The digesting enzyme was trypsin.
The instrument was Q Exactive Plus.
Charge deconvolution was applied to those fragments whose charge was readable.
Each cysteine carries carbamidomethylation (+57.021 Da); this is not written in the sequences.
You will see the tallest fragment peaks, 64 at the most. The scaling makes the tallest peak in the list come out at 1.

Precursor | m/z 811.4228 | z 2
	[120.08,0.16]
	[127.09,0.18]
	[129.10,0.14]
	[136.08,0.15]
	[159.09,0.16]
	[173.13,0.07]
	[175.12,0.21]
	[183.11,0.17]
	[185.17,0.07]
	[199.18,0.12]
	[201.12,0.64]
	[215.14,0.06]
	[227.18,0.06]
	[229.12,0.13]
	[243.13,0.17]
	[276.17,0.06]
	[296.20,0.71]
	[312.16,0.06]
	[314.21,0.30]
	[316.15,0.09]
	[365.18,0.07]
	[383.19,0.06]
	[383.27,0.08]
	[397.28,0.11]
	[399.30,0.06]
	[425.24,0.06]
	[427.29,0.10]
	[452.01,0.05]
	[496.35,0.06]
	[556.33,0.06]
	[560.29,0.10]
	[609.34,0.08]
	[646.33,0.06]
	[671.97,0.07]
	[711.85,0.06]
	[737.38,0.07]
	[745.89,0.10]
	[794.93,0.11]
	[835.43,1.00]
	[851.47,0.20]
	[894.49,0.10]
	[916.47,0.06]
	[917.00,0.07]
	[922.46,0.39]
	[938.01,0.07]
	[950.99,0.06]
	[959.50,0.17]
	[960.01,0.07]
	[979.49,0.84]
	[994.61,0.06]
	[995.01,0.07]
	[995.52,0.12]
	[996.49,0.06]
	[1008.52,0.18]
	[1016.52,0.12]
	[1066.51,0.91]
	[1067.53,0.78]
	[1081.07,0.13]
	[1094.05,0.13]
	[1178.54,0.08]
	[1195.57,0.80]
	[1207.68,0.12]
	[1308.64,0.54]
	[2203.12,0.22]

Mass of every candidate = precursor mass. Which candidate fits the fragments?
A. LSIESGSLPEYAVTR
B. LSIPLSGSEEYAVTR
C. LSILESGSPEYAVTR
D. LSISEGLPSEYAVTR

Choice C, LSILESGSPEYAVTR. Matches (b and y ions) = 7 for A, 6 for B, 12 for C and 7 for D.

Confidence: 99%
Peak labels: 175.12: y1+, 276.17: y2+, 609.34: y5+, 835.43: y7+, 922.46: y8+, 979.49: y9+, 1066.51: y10+, 1195.57: y11+, 1308.64: y12+, 201.12: b2+, 314.21: b3+, 427.29: b4+, 1178.54: y11-NH3+, 183.11: b2-H2O+, 296.20: b3-H2O+, 995.52: b10-H2O+, 173.13: a2+, 399.30: a4+, 199.18: int. IL-CO, 215.14: int. LE-CO, 227.18: int. IL, 243.13: int. LE, 136.08: imm Y